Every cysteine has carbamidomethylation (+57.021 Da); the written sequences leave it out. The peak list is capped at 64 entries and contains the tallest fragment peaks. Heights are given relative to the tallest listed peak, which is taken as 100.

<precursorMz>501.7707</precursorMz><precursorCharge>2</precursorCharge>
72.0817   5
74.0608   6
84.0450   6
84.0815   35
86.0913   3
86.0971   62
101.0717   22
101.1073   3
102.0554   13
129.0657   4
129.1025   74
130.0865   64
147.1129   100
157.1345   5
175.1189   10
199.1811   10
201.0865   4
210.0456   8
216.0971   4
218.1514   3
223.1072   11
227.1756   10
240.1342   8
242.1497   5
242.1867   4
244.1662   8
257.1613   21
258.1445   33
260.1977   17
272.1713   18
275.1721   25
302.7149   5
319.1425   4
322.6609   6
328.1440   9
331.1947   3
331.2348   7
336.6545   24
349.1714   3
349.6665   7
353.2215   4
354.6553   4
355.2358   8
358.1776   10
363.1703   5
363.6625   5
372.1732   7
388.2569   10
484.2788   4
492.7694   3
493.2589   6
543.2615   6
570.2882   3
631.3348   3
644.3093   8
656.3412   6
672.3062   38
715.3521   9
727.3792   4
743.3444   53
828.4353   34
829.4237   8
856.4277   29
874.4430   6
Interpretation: TNRGNEALK (firm)
Mods: none
Elemental formula: C40H71N15O15
Calculated mass: 1001.5254 Da
Precursor error: +1.4 ppm
Explained intensity: 68%
Bonds covered: 6 of 8
Species: Caenorhabditis elegans
Assigned peaks: 74.0608 a1; 84.0450 Imm-E-H2O; 84.0815 Imm-K-NH3; 86.0971 Imm-L/I; 101.1073 Imm-K; 102.0554 Imm-E; 129.1025 y1-H2O; 130.0865 y1-NH3; 147.1129 y1; 201.0865 internal EA; 216.0971 b2; 242.1867 y2-H2O; 260.1977 y2; 328.1440 b6-NH3++; 331.2348 y3; 336.6545 b6++; 363.1703 b7-H2O++; 363.6625 b7-NH3++; 372.1732 b7++; 492.7694 parent-H2O++; 493.2589 parent-NH3++; 543.2615 b5; 631.3348 y6; 644.3093 a6; 672.3062 b6; 715.3521 a7; 743.3444 b7; 828.4353 a8; 856.4277 b8

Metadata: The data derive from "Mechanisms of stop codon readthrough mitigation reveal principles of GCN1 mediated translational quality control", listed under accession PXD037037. Species in the dataset: Caenorhabditis elegans and Homo sapiens. Digestion was done with trypsin. Acquisition details: instrument Q Exactive HF, fragmentation HCD.